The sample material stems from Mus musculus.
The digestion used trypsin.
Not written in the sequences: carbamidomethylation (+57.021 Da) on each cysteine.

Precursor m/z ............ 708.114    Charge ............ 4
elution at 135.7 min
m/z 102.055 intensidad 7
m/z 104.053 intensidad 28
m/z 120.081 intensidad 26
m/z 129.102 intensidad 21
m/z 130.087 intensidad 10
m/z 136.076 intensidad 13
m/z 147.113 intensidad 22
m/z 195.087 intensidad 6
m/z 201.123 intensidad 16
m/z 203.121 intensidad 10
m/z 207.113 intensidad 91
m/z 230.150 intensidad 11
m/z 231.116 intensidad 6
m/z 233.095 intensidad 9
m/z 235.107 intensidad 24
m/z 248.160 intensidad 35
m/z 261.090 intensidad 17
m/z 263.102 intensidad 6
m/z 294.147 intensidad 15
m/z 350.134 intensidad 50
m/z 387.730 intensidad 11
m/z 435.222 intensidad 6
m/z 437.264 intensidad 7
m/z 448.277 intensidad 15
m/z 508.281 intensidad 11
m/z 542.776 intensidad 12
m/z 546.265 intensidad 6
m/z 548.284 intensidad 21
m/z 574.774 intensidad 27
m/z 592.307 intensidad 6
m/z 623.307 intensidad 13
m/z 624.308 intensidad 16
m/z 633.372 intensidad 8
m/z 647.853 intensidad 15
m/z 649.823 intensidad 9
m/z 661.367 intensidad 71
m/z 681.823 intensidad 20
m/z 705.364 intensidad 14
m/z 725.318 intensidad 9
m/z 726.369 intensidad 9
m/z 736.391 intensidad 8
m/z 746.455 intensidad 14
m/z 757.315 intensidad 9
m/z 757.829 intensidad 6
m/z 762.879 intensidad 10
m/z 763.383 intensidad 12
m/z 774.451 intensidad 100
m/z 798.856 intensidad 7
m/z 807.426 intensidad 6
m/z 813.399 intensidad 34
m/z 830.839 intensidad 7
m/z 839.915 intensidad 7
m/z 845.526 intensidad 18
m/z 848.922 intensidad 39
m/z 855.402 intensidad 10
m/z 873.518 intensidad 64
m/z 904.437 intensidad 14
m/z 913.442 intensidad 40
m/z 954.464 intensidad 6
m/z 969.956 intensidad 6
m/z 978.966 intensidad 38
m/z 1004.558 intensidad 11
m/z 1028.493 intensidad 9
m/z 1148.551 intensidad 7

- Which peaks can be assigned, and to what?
  imm E 102.055, imm M 104.053, y1-H2O 129.102, y1-NH3 130.087, imm Y 136.076, y1 147.113, internal-TV 201.123, internal-VM-CO 203.121, y2-H2O 230.150, internal-VM 231.116, internal-ME-CO 233.095, y2 248.160, internal-ME 261.090, b6++ 387.730, b7++ 437.264, y4 448.277, b4 548.284, a5 633.372, y11++ 647.853, b5 661.367, y12++ 705.364, y6 726.369, a6 746.455, y13++ 762.879, y13++ iso1 763.383, b6 774.451, y14++ 813.399, y15-H2O++ 839.915, a7 845.526, y15++ 848.922, y7 855.402, b7 873.518, y16-H2O++ 904.437, y16++ 913.442, y17-H2O++ 969.956, y17++ 978.966, b8 1004.558, y18++ 1028.493

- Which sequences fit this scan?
  RDYLLLVMEATDDGRLLEYDTVTK (prob. 0.99)

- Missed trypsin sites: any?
  2, after R1 and R15.

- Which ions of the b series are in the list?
  b4, b5, b6, b7 and b8.

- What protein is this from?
  Adipocyte plasma membrane-associated protein (Apmap, Q9D7N9), residues 223 to 246.